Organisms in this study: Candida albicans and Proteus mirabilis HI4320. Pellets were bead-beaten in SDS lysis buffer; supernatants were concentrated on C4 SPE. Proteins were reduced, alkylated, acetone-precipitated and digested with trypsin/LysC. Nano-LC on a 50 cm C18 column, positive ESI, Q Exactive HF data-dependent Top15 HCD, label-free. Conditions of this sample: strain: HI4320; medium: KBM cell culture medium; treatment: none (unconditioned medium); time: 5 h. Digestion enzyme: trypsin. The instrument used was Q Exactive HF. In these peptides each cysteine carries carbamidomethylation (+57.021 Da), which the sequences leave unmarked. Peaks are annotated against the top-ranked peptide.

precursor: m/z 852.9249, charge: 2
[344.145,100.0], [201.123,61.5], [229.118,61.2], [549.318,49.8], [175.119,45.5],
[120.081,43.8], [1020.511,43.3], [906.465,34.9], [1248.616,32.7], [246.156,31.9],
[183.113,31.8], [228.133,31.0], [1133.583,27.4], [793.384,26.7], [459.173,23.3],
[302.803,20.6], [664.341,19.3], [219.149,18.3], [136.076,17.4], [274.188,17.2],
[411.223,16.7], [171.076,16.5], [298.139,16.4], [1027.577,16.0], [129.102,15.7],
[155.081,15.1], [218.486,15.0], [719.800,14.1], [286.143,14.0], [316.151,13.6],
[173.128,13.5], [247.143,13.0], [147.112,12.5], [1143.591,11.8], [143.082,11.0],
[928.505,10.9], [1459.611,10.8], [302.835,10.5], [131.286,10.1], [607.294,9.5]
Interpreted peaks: 175.12 -> y1 +R; 549.32 -> y4 +FVQ; 664.34 -> y5 +D; 793.38 -> y6 +E; 906.47 -> y7 +L; 1020.51 -> y8 +N; 1133.58 -> y9 +L; 1248.62 -> y10 +D; 229.12 -> b2 +ID; 344.15 -> b3 +D; 201.12 -> a2; 316.15 -> a3; 219.15 -> internal FV-CO; 228.13 -> internal LN; 247.14 -> internal FV; 459.17 -> internal DDID; 120.08 -> immonium F
Candidate: IDDIDLNLEDFVQR
P(correct): 99%
Elemental formula: C74H117N19O27 | Share of listed intensity explained: 64% | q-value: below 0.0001 | From protein: Methionine--tRNA ligase (metG, B4ESY6) | Position in protein: 367-380 | Organism: Proteus mirabilis | Neutral mass: 1703.835 Da | Stretches of unproven order: I1-D2, F11-Q13